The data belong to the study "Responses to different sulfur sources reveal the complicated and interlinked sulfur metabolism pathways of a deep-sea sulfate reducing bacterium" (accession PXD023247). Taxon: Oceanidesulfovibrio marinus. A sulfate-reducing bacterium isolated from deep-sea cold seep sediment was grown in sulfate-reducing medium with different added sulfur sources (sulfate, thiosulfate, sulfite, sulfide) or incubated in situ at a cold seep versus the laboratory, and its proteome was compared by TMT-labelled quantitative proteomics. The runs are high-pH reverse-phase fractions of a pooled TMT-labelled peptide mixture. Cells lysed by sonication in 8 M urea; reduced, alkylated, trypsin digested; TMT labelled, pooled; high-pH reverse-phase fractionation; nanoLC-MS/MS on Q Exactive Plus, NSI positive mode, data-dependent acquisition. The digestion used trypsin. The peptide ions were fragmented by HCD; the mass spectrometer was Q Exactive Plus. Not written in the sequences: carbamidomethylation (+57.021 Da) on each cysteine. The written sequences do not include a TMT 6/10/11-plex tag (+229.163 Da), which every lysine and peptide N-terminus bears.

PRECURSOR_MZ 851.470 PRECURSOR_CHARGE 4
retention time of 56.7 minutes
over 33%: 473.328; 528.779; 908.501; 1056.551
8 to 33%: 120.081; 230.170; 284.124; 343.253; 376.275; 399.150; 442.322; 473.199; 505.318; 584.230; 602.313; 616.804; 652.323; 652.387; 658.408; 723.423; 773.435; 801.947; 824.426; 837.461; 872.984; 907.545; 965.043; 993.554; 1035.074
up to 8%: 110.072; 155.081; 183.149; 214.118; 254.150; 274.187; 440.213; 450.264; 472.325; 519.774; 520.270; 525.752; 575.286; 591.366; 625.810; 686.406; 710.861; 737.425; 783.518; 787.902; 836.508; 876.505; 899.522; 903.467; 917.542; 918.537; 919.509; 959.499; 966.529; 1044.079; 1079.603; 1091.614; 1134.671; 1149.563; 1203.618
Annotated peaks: 376.275 y1; 473.328 y2; 658.408 y4; 773.435 y5; 959.499 y7; 1056.551 y8; 528.779 y8++; 1203.618 y9; 602.313 y9++; 343.253 b1; 442.322 b2; 686.406 b4; 899.522 b6; 737.425 b12++; 801.947 b13++; 837.461 b14++; 872.984 b15++; 908.501 b16++; 965.043 b17++; 993.554 b18++; 1044.079 b19++; 519.774 y8-H2O++; 520.270 y8-NH3++; 1035.074 b19-H2O++; 1091.614 b20-H2O++; 155.081 int. PG; 214.118 int. VN; 284.124 int. PGE; 399.150 int. PGED; 584.230 int. PGEDGQ; 110.072 immonium H; 120.081 immonium F; 230.170 whole tag
Leading candidate: IVPM[+15.9949]VNPIGAVHEAAAIGTIFPGEDGQPK (99%)
Chemical formula: C148[13C]8H250N36[15N]2O44S | Share of listed intensity explained: 70% | Bond coverage: 19 of 28 | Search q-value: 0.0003 | Neutral mass: 3401.851 Da
Likely co-fragmented peptide: LASEASDM[+15.9949]VTAVNIALAFEK [z=3] - 505.318 y2; 652.387 y3; 723.423 y4; 836.508 y5; 903.467 b7; 907.545 y6; 1134.671 y8; 1149.563 b9